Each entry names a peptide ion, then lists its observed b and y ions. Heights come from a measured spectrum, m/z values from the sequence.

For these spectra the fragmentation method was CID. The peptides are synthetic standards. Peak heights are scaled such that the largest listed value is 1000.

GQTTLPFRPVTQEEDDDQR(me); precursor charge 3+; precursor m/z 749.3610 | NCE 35
<peaks>
287.135 -> I=10 b3
317.193 -> I=20 y2
501.267 -> I=70 b5
547.247 -> I=10 y4
575.236 -> I=20 y9^2+
662.274 -> I=20 y5
663.862 -> I=10 b12^2+
673.297 -> I=30 y11^2+
728.383 -> I=70 b13^2+
791.317 -> I=20 y6
792.904 -> I=10 b14^2+
873.408 -> I=1000 y14^2+
901.489 -> I=20 b8
920.359 -> I=20 y7
929.950 -> I=110 y15^2+
965.445 -> I=20 b17^2+
980.474 -> I=100 y16^2+
1029.474 -> I=20 b18^2+
1030.998 -> I=150 y17^2+
</peaks>

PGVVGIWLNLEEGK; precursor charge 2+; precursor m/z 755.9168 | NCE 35
<peaks>
254.150 -> I=150 b3
333.177 -> I=50 y3
353.218 -> I=160 b4
410.240 -> I=150 b5
462.219 -> I=80 y4
523.324 -> I=300 b6
575.304 -> I=70 y5
629.346 -> I=70 y11^2+
678.880 -> I=20 y12^2+
689.346 -> I=280 y6
707.390 -> I=20 y13^2+
709.403 -> I=170 b7
802.430 -> I=330 y7
822.487 -> I=150 b8
936.530 -> I=50 b9
988.510 -> I=1000 y8
1049.614 -> I=70 b10
1101.594 -> I=200 y9
1158.615 -> I=730 y10
1178.657 -> I=90 b11
1257.684 -> I=300 y11
1307.699 -> I=110 b12
1356.752 -> I=20 y12
1364.721 -> I=30 b13
1413.774 -> I=20 y13
</peaks>

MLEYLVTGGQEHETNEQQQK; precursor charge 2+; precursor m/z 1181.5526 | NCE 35
<peaks>
374.174 -> I=40 b3
403.230 -> I=20 y3
531.289 -> I=70 y4
537.238 -> I=80 b4
650.322 -> I=80 b5
660.331 -> I=80 y5
749.390 -> I=110 b6
756.837 -> I=70 y13^2+
774.374 -> I=110 y6
794.869 -> I=10 b14^2+
807.361 -> I=90 y14^2+
850.438 -> I=70 b7
856.895 -> I=130 y15^2+
875.422 -> I=300 y7
907.459 -> I=40 b8
913.437 -> I=130 y16^2+
916.412 -> I=10 b16^2+
964.481 -> I=70 b9
994.969 -> I=290 y17^2+
1004.464 -> I=230 y8
1044.471 -> I=40 b18^2+
1059.490 -> I=140 y18^2+
1092.539 -> I=40 b10
1108.500 -> I=70 b19^2+
1141.523 -> I=340 y9
1221.582 -> I=100 b11
1270.566 -> I=230 y10
1358.641 -> I=190 b12
1398.624 -> I=80 y11
1455.646 -> I=250 y12
1487.683 -> I=260 b13
1512.667 -> I=770 y13
1588.731 -> I=160 b14
1613.715 -> I=1000 y14
1702.774 -> I=100 b15
1712.783 -> I=380 y15
1825.868 -> I=40 y16
1831.817 -> I=260 b16
1959.875 -> I=170 b17
1988.931 -> I=20 y17
</peaks>

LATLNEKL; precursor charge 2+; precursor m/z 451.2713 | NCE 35
<peaks>
132.102 -> I=31 y1
185.128 -> I=312 b2
260.197 -> I=31 y2
286.176 -> I=94 b3
359.211 -> I=125 y6^2+
385.724 -> I=219 b7^2+
389.239 -> I=31 y3
394.729 -> I=281 y7^2+
399.260 -> I=62 b4
503.282 -> I=219 y4
616.366 -> I=125 y5
642.346 -> I=62 b6
717.414 -> I=1000 y6
770.441 -> I=188 b7
788.451 -> I=125 y7
</peaks>